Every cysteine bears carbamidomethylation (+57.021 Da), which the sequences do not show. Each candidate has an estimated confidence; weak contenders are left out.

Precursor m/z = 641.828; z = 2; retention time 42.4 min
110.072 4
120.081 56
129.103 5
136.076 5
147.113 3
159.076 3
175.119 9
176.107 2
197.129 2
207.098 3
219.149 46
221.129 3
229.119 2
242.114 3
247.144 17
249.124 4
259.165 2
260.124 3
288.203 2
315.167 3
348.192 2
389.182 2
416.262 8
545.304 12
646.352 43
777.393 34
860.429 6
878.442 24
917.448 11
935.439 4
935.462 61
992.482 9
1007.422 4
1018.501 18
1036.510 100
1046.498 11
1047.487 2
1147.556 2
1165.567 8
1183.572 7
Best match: VFTGTMTEQLR
How sure: 0.99
Other possibilities: none found
PTMs: none
Chemical formula: C55H91N15O18S
Monoisotopic mass: 1281.6387 Da
Matched intensity: 89%
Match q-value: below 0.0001
Peaks accounted for: 120.081 Imm-F | 159.076 int. TG | 175.119 y1 | 219.149 a2 | 221.129 int. FT-CO | 242.114 int. TGT-H2O | 247.144 b2 | 249.124 int. FT | 260.124 int. TGT | 288.203 y2 | 315.167 y5-NH3(2+) | 348.192 b3 | 416.262 y3 | 545.304 y4 | 646.352 y5 | 777.393 y6 | 860.429 y7-H2O | 878.442 y7 | 917.448 y8-H2O | 935.462 y8 | 1018.501 y9-H2O | 1036.510 y9 | 1165.567 y10-H2O | 1183.572 y10

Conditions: Experimental condition: organism: Treponema phagedenis; material: cell pellet. Enzyme: trypsin. Acquisition instrument: Q Exactive.